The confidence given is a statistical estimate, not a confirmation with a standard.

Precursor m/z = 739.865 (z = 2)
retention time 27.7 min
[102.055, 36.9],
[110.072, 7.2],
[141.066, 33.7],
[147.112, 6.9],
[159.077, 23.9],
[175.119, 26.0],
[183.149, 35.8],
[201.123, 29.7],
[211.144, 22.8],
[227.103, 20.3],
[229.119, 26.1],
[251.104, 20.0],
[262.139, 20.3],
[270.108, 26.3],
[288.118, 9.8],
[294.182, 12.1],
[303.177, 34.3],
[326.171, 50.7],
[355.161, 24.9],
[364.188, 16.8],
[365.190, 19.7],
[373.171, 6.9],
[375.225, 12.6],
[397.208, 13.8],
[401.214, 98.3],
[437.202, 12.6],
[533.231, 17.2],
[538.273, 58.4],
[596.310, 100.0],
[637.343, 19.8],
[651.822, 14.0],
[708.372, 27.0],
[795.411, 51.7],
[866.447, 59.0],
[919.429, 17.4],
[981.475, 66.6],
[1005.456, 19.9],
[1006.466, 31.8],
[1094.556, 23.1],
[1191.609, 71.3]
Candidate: GTEPLDASAVHPER
Match probability: 0.99
Bonds covered: 11 of 13; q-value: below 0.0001; Protein: S1 RNA binding domain protein (MXAN_1391, Q1DCH5); Organism: Myxococcus xanthus; Measured neutral mass: 1477.715 Da
Assigned peaks: 175.119 y1; 401.214 y3; 538.273 y4; 637.343 y5; 708.372 y6; 795.411 y7; 866.447 y8; 981.475 y9; 1094.556 y10; 1191.609 y11; 596.310 y11^2+; 159.077 b2; 288.118 b3; 651.822 y12-H2O^2+; 141.066 b2-H2O; 270.108 b3-H2O; 183.149 int. PL-CO; 201.123 int. LD-CO; 211.144 int. PL; 227.103 int. EP; 229.119 int. LD; 326.171 int. PLD; 397.208 int. PLDA; 102.055 Imm-E; 110.072 Imm-H

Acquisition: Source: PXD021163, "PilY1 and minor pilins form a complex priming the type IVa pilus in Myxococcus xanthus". The sample material stems from Myxococcus xanthus DK 1622. Recorded for this sample: strain: DK1622 derivative. The protease here was trypsin. Recorded on Q Exactive.